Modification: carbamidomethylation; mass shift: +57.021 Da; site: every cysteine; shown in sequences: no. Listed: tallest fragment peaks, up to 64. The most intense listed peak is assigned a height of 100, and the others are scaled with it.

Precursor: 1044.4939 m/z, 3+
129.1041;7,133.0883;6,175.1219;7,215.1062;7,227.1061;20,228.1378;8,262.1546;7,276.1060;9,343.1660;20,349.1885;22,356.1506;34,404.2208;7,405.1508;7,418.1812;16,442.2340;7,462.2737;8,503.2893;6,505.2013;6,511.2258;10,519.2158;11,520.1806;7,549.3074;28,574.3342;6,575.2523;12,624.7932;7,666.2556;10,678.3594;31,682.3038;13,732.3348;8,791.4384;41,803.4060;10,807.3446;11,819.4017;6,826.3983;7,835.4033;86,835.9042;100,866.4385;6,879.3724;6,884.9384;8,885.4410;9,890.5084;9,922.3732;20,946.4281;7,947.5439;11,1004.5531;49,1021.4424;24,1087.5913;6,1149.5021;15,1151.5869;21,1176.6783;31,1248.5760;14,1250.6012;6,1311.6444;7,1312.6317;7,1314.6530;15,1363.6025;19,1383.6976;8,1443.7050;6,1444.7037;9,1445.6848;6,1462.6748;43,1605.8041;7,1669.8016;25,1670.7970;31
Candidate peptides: {"KCEPYEDVQVDVPEEYM(ox)GGVIESLSSR": 0.99}
Mods: oxidation on M17; Chemical formula: C133H207N33O50S2; Calculated mass: 3130.4111 Da; Explained intensity: 82%; Cleavages seen: 19 of 26; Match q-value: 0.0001; Taxon: Brochothrix thermosphacta; Measured neutral mass: 3130.460 Da; Order not shown by the fragments: K1-E3, P4-E6, P13-E14, I21-E22
Annotation: 175.12 is y1, 215.11 is int(DV), 227.11 is int(EP), 228.14 is int(VQ), 262.15 is y2, 343.17 is int(DVQ), 349.19 is y3, 356.15 is int(PEE), 418.18 is b3, 442.23 is int(DVQV), 462.27 is y4, 505.20 is int(PYED), 511.23 is b8^2, 519.22 is int(EPYE), 549.31 is y5, 575.25 is b9^2, 624.79 is b10^2, 666.26 is int(PEEYM(ox)), 682.30 is b11^2, 732.33 is int(PYEDVQ), 791.44 is y7, 803.41 is y15-CH4SO^2, 807.34 is b6, 826.40 is y15-H2O^2, 835.40 is y15^2, 835.90 is y15^2+i, 884.94 is y16^2, 885.44 is y16^2+i, 890.51 is y8, 922.37 is b7, 1004.55 is y10, 1021.44 is b8, 1087.59 is y11-CH4SO, 1149.50 is b9, 1151.59 is y11, 1248.58 is b10, 1314.65 is y12, 1363.60 is b11, 1443.71 is y13, 1444.70 is y13+i, 1462.67 is b12, 1605.80 is y15-CH4SO, 1669.80 is y15, 1670.80 is y15+i

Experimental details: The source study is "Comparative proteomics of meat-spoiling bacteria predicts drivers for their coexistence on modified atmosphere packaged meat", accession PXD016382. Recorded for this sample: material: bacterial cells; medium: meat simulation medium; time: exponential growth phase. The digest was prepared with trypsin. The peptide ions were fragmented by HCD; the mass spectrometer was Q Exactive HF-X.